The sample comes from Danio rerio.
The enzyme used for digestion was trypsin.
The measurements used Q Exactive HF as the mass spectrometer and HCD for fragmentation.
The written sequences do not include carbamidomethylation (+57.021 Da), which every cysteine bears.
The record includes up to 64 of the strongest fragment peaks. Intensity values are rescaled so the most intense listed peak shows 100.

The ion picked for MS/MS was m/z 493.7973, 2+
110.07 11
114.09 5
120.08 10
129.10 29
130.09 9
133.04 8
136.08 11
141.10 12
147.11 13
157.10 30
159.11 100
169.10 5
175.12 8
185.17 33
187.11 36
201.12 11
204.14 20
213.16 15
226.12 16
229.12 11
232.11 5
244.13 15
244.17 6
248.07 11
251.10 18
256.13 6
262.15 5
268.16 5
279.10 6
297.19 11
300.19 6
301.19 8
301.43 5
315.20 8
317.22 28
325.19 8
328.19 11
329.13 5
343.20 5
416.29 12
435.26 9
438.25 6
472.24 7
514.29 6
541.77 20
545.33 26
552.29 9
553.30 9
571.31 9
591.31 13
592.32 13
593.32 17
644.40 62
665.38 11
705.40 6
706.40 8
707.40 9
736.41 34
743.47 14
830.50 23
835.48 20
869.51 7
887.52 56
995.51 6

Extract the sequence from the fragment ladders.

Neutral precursor mass: 985.580 Da, from m/z 493.7973 at charge 2+.

y-ion ladder, read starting at the C-terminus, from H2O plus a proton (19.018):
y1 147.11: +128.09 = K
y2 204.14: +57.03 = G
y3 317.22: +113.08 = L/I
y4 416.29: +99.07 = V
y5 545.33: +129.04 = E
y6 644.40: +99.07 = V
y7 743.47: +99.07 = V
y8 830.50: +87.03 = S
y9 887.52: +57.02 = G
End of the y ladder to MH+: 99.07 = V

b-ion series, N-terminus onward, starting at 1.007 (a proton):
b 157.10: +156.09 = a gap that fits R, or G + V (order open)
b 244.13: +87.03 = S
b 343.20: +99.07 = V
b 571.31: +228.11 = a gap that fits D + L/I, or E + V, or M + P (order open)

The match is the peptide VGSVVEVIGK. Its calculated mass is 985.581 Da. Caveat: nothing in these steps tells L from I.

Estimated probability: 0.99
Peak identities:
147.11 y1 +K
204.14 y2 +G
317.22 y3 +I
416.29 y4 +V
545.33 y5 +E
644.40 y6 +V
743.47 y7 +V
830.50 y8 +S
887.52 y9 +G
157.10 b2 +VG
244.13 b3 +S
343.20 b4 +V
571.31 b6 +VE
130.09 y1-NH3
187.11 y2-NH3
300.19 y3-NH3
869.51 y9-H2O
435.26 y9-H2O^2+
226.12 b3-H2O
325.19 b4-H2O
553.30 b6-H2O
129.10 a2
315.20 a4
185.17 internal VI-CO
201.12 internal VE-CO
213.16 internal VI
229.12 internal VE
328.19 internal VVE